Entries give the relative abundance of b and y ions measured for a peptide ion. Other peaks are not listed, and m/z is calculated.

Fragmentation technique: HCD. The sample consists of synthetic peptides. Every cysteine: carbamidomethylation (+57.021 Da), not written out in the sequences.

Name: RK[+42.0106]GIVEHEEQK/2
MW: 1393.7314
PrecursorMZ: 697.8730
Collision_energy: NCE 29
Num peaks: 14
275.171 120 y2
404.214 90 y3
431.748 90 b7++
496.270 260 b8++
533.257 90 y4
560.791 519 b9++
596.388 80 b5
624.820 999 b10++
670.315 100 y5
725.430 330 b6
862.489 90 b7
991.532 240 b8
1068.532 80 y9
1120.575 280 b9

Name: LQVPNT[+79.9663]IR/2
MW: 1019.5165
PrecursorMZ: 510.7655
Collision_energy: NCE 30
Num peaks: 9
175.119 100 y1
242.150 999 b2
288.203 150 y2
340.660 120 y5++
341.218 130 b3
390.194 30 y6++
583.260 20 y4
680.313 769 y5
779.381 350 y6

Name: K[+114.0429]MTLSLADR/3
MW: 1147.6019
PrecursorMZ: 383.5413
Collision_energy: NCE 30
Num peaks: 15
175.119 440 y1
181.095 10 y3++
237.637 30 y4++
281.153 20 y5++
290.146 150 y2
338.178 30 b5++
361.183 999 y3
374.186 180 b2
474.267 450 y4
475.233 350 b3
561.299 809 y5
588.317 90 b4
674.383 130 y6
675.349 100 b5
775.431 50 y7

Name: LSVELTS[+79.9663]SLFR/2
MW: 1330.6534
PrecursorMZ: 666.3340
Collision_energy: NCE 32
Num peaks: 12
175.119 490 y1
201.123 999 b2
322.187 450 y2
429.234 440 b4
452.220 200 y7++
522.303 210 y4
689.302 270 y5
790.349 220 y6
903.434 789 y7
1032.476 470 y8
1131.545 320 y9
1218.577 340 y10

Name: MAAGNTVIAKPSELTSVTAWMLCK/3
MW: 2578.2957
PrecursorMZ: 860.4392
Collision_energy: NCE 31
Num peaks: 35
147.113 200 y1
203.085 999 b2
274.122 549 b3
307.143 829 y2
331.143 110 b4
369.177 60 y5++
420.228 500 y3
445.186 130 b5
546.234 110 b6
551.268 490 y4
645.302 110 b7
737.347 549 y5
758.387 160 b8
808.384 420 y6
811.899 120 y14++
829.424 80 b9
875.947 200 y15++
886.467 60 b18++
909.432 899 y7
957.519 40 b10
968.008 130 y17++
1008.501 230 y8
1017.542 120 y18++
1068.066 60 y19++
1095.533 490 y9
1153.598 120 y21++
1189.116 100 y22++
1196.580 370 y10
1270.646 40 b13
1309.664 130 y11
1383.730 50 b14
1525.739 60 y13
1622.792 729 y14
1750.887 60 y15
1821.924 60 y16

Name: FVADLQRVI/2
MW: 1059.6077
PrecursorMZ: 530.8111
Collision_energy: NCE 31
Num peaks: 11
132.102 10 y1
247.144 200 b2
318.181 20 b3
387.271 40 y3
433.208 20 b4
515.330 90 y4
628.414 230 y5
743.441 210 y6
814.478 999 y7
830.452 20 b7
913.547 80 y8

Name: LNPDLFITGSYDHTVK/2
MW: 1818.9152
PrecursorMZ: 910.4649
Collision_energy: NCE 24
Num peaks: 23
147.113 45 y1
228.134 159 b2
347.229 23 y3
440.214 68 b4
484.288 45 y4
553.298 45 b5
599.315 23 y5
700.366 91 b6
762.378 23 y6
787.878 114 b14++
796.901 999 y14++
813.451 45 b7
849.410 45 y7
853.923 68 y15++
906.432 204 y8
914.498 23 b8
1007.479 272 y9
1058.552 45 b10
1120.563 204 y10
1267.632 204 y11
1380.716 68 y12
1495.743 45 y13
1592.796 68 y14

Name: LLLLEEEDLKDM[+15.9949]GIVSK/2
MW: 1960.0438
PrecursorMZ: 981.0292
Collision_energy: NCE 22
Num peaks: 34
147.113 171 y1
227.175 457 b2
234.145 942 y2
333.213 999 y3
340.259 571 b3
453.344 228 b4
503.319 257 y5
582.386 371 b5
650.354 885 y6
690.340 114 y12++
711.429 257 b6
754.861 171 y13++
758.384 114 b13++
765.381 685 y7
811.403 628 y14++
814.926 114 b14++
840.471 285 b7
864.460 171 b15++
867.945 913 y15++
893.476 457 y8
907.976 114 b16++
955.498 799 b8
1006.560 542 y9
1068.582 542 b9
1121.587 485 y10
1196.677 143 b10
1250.630 457 y11
1311.704 657 b11
1379.672 428 y12
1458.740 143 b12
1508.715 428 y13
1628.845 371 b14
1727.914 371 b15
1814.946 143 b16